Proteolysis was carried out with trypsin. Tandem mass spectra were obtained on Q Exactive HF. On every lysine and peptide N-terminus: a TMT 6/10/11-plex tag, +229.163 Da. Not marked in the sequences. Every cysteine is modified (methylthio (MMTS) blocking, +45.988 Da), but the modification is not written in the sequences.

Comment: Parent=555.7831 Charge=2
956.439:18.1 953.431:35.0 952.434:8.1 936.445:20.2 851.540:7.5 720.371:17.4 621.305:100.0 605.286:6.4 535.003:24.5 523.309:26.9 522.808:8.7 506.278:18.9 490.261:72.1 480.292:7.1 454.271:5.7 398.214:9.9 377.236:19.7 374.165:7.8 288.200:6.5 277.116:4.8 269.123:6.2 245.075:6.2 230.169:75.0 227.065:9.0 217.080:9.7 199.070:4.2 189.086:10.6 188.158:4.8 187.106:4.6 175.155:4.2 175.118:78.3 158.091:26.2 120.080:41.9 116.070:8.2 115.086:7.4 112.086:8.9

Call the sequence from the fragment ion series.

Precursor m/z 555.7831 at 2+ works out to 1109.552 Da neutral mass.

From a start of water plus a proton (19.018), the y ions read from the C-terminal end:
y1 175.118: +156.100 = R
y ion 490.261: +315.143 = an unread stretch
y ion 605.286: +115.025 = D
Last y ion to whole peptide (MH+): 505.27 = tentatively E + F, after taking off the terminal +229.16, order unknown

The b series goes from the N-terminus, and its starting value is a proton (1.007):
b1 377.236: +376.229 = F with the terminal +229.16
b2 506.278: +129.042 = E
b3 621.305: +115.027 = D
b4 720.371: +99.066 = V
b6 936.445: +216.074 = tentatively D + T, or E + S, order unknown
Difference between MH+ less water and the last b ion: 156.10 = R

The steps fix FEDV[216.074]R, where a mass stands for residues that they leave open.

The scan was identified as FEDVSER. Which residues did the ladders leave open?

216.074 = SE (calculated 216.075)
Calculated mass 1109.556 Da; observed 1109.552 Da.

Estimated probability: 98%
Ion assignments: y1 (175.12) | y4 (490.26) | y5 (605.29) | b1 (377.24) | b2 (506.28) | b3 (621.31) | b4 (720.37) | b6 (936.45) | y1-NH3 (158.09) | y3-NH3 (374.17) | internal VS (187.11) | internal SE-CO (189.09) | internal SE-H2O (199.07) | internal SE (217.08) | internal ED-H2O (227.07) | internal ED (245.08) | immonium R-NH3 (112.09) | immonium F (120.08) | cleaved tag (230.17)